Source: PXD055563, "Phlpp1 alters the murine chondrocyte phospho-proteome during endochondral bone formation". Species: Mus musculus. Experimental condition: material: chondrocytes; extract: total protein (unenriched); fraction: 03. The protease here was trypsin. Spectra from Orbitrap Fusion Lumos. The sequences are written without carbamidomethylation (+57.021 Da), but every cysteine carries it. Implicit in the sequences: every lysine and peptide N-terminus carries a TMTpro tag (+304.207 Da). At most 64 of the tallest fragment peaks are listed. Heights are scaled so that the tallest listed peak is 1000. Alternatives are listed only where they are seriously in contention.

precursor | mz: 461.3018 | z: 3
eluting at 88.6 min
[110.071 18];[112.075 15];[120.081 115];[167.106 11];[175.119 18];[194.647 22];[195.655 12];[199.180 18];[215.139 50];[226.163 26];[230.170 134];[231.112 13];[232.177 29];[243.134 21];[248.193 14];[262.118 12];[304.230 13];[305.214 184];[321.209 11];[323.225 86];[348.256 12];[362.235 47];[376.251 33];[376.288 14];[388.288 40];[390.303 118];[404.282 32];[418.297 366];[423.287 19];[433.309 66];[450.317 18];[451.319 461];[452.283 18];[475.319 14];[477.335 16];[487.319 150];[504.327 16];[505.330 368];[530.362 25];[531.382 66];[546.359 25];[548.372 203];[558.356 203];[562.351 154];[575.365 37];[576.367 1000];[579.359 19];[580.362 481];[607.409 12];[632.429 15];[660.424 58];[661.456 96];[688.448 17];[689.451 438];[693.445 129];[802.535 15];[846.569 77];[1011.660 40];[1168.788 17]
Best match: LSAILEK, fair; else ISAIIEK, speculative
The I/L forms fit the peaks equally well.
Neutral mass: 1380.884 Da
Fragment assignments under the best match: 451.319 (y1+); 226.163 (y1++); 580.362 (y2+); 693.445 (y3+); 418.297 (b1+); 505.330 (b2+); 576.367 (b3+); 689.451 (b4+); 802.535 (b5+); 433.309 (y1-H2O+); 562.351 (y2-H2O+); 487.319 (b2-H2O+); 558.356 (b3-H2O+); 390.303 (a1+); 477.335 (a2+); 548.372 (a3+); 661.456 (a4+); 215.139 (int(LE-CO)); 243.134 (int(LE)); 305.214 (cleaved tag)